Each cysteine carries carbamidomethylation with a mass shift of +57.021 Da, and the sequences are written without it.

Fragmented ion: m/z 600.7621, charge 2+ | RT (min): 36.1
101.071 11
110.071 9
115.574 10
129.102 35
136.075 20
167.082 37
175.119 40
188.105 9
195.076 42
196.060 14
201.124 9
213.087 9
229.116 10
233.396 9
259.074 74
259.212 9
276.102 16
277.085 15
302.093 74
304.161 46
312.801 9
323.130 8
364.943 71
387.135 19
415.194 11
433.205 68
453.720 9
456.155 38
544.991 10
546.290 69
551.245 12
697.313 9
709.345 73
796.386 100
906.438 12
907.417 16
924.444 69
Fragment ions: 175.119 y1 | 304.161 y2 | 433.205 y3 | 546.290 y4 | 796.386 y6 | 924.444 y7 | 277.085 b2 | 415.194 y3-H2O | 906.438 y7-H2O | 907.417 y7-NH3 | 453.720 y7-H2O++ | 213.087 b2-CH4SO | 259.074 b2-H2O | 387.135 b3-H2O | 276.102 int(M(+15.99)Q) | 101.071 imm(Q) | 136.075 imm(Y)
Interpretation: EM(+15.99)QSYIEER
Confidence in the match: near certain, 99%
Alternative assignments: none close
Elemental formula: C49H77N13O20S
Explained intensity: 55%
Backbone bonds with an ion: 6 of 8
Protein: Beta-mannosyltransferase-like protein (At2g17350, A0A178VM13)
Order not fixed by the main ion series: E1-M2, S4-Y5

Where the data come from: The specimen is from Arabidopsis thaliana. Experimental condition: strain: Columbia-0; genotype: wild type. Peptides were generated by digestion with trypsin. The measurements used Q Exactive HF as the mass spectrometer and HCD for fragmentation.